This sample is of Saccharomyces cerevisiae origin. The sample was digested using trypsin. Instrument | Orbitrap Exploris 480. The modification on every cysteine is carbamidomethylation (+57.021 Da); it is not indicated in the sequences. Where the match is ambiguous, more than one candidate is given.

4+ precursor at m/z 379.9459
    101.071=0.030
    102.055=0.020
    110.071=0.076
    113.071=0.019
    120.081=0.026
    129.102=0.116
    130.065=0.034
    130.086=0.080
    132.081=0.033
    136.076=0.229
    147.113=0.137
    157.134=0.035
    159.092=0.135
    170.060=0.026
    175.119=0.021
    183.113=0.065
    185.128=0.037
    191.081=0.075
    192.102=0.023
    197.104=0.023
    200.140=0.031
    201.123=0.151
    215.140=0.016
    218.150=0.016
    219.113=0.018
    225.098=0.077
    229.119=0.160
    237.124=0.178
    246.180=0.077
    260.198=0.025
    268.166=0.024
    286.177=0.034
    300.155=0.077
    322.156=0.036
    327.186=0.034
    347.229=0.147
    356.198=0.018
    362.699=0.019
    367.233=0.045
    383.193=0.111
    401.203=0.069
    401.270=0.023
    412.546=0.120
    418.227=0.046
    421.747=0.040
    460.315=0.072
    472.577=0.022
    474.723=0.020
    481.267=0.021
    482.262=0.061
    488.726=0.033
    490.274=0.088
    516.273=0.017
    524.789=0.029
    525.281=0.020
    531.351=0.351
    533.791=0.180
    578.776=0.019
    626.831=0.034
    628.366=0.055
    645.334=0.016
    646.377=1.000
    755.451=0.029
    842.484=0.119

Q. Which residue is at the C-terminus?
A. K (lysine).

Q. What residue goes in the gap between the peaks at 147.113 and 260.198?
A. Gap 113.085: leucine or isoleucine (L/I), residue mass 113.084.

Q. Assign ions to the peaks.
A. 136.076 (Imm-Y), 533.791 (y10(2+)), 237.124 (a2), 147.113 (y1), 159.092 (Imm-W), 842.484 (y8), 129.102 (y1-H2O), 490.274 (y9(2+)), 130.086 (y1-NH3), 110.071 (Imm-H), 418.227 (y11(3+)), 421.747 (y8(2+)), 327.186 (y9(3+)), 626.831 (y11(2+)), 101.071 (Imm-Q), 755.451 (y7), 524.789 (y10-H2O(2+)), 260.198 (y2), 472.577 (y12(3+)), 481.267 (y9-H2O(2+)), 525.281 (y10-NH3(2+)), 356.198 (y10(3+))

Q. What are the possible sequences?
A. TYWSHSGRPGQLK, 0.99
Likely interfering peptide: IDAITVK, charge 2, m/z 380.23; its peaks: 229.119 (b2), 246.180 (y2), 300.155 (b3), 347.229 (y3), 460.315 (y4), 531.351 (y5), 646.377 (y6)